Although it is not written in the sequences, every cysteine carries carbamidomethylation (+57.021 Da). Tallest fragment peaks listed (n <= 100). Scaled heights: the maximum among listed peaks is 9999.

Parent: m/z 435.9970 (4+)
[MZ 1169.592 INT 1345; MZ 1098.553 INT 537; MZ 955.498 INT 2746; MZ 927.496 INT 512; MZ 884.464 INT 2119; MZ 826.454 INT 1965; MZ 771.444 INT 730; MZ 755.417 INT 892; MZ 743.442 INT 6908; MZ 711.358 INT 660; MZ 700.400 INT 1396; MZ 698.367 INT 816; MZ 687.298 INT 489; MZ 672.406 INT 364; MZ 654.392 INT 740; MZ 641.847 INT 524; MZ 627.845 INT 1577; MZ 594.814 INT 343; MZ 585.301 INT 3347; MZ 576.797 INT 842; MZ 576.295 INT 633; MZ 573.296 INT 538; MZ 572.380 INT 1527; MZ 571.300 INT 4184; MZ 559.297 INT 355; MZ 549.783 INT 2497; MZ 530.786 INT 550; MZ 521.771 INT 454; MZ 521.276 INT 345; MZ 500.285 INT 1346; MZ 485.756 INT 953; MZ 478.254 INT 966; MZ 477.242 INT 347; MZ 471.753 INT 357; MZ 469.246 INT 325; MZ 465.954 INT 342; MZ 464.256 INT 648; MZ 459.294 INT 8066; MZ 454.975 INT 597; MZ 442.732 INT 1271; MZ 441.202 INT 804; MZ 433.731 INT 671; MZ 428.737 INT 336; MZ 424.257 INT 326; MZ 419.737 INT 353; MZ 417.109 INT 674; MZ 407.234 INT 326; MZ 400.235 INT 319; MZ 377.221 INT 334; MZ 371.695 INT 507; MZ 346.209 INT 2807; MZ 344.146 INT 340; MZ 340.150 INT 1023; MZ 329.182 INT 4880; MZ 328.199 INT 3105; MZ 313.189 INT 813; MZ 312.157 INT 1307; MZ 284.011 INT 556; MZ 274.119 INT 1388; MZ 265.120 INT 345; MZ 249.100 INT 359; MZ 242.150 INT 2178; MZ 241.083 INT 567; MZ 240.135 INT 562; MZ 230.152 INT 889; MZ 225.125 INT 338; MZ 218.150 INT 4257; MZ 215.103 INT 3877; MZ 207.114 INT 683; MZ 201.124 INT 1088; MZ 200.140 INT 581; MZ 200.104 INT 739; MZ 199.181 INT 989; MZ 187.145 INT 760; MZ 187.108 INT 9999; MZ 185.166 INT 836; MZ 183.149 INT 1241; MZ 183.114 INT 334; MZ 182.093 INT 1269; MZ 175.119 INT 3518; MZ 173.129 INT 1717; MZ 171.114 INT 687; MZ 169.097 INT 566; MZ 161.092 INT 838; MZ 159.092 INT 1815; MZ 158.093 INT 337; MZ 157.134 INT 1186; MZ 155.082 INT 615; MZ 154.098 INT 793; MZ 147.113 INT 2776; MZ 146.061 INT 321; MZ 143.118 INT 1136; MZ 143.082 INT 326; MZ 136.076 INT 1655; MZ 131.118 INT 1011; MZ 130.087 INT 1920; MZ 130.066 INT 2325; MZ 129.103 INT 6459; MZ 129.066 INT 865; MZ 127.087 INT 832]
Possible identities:
#1 DVEKNRVEAGALLQAK (0.99)
Mods: none
Chemical formula: C74H129N23O25
Share of listed intensity explained: 49%
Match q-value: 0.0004
Protein: Phakinin (BFSP2, Q13515)
Protein's organism: Homo sapiens
Measured neutral mass: 1739.959 Da
Order taken from the database: D1-V2, K4-R6, V7-E8
Annotation: 129.103 [y1-H2O+], 130.087 [y1-NH3+], 147.113 [y1+], 187.108 [a2+], 200.104 [internal-AGA], 200.140 [y2-H2O+], 201.124 [y2-NH3+], 215.103 [b2+], 218.150 [y2+], 230.152 [y4++], 242.150 [internal-GAL], 313.189 [internal-LQA], 328.199 [y3-H2O+], 329.182 [y3-NH3+], 344.146 [b3+], 346.209 [y3+], 371.695 [b6++], 459.294 [y4+], 477.242 [b8-NH3++], 485.756 [b8++], 521.276 [b9++], 549.783 [b10++], 572.380 [y5+], 576.295 [b11-H2O++], 576.797 [b11-NH3++], 585.301 [b11++], 641.847 [b12++], 755.417 [y14-NH3++], 1098.553 [b10+], 1169.592 [b11+]

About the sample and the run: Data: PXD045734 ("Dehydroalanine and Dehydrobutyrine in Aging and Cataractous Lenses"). The sample is from Homo sapiens. Sample conditions: material: lens fiber cells; extract: urea-insoluble fraction; lens region: cortex. enzyme=trypsin. Spectra were acquired by HCD fragmentation; the instrument was Q Exactive.